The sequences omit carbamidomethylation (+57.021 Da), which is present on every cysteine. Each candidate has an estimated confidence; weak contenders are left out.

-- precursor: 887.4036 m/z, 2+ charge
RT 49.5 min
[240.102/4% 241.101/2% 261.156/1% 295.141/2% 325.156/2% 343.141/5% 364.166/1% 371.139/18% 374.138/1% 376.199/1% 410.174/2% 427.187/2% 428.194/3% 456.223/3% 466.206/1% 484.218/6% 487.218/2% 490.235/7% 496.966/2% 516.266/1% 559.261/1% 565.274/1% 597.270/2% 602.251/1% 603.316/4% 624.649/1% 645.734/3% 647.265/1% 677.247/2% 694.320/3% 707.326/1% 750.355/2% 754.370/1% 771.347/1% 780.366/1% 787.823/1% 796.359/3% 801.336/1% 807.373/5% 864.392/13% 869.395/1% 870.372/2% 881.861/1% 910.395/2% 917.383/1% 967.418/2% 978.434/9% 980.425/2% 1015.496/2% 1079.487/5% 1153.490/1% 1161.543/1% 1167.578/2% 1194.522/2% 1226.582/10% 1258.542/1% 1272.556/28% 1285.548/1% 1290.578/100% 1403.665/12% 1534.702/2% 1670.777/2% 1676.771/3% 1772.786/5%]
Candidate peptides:
  (-17.03)-QQMLPNTNGGM(+15.99)LNSNR [firm]
Molecular formula: C70H116N24O26S2; Precursor mass error: -0.4 ppm; Bonds covered: 12 of 15; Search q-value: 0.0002; Source protein: Uncharacterized protein YhhA (yhhA, P0ADX7); Location: 93-108
Assignments: b2 = 240.102 | a3 = 343.141 | b3 = 371.139 | y3 = 376.199 | a4 = 456.223 | b4-H2O = 466.206 | b4 = 484.218 | y4 = 490.235 | y11++ = 597.270 | y5 = 603.316 | y6 = 750.355 | b7 = 796.359 | y7 = 807.373 | y8 = 864.392 | b8 = 910.395 | b9 = 967.418 | y9 = 978.434 | y10 = 1079.487 | b11-H2O = 1153.490 | y12-CH4SO = 1226.582 | y12-H2O = 1272.556 | y12 = 1290.578 | y13 = 1403.665 | y14 = 1534.702

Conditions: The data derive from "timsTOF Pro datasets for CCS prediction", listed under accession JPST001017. The sample originates from Escherichia coli. Digestion of the proteins employed trypsin. Mass spectrometer used: timsTOF Pro.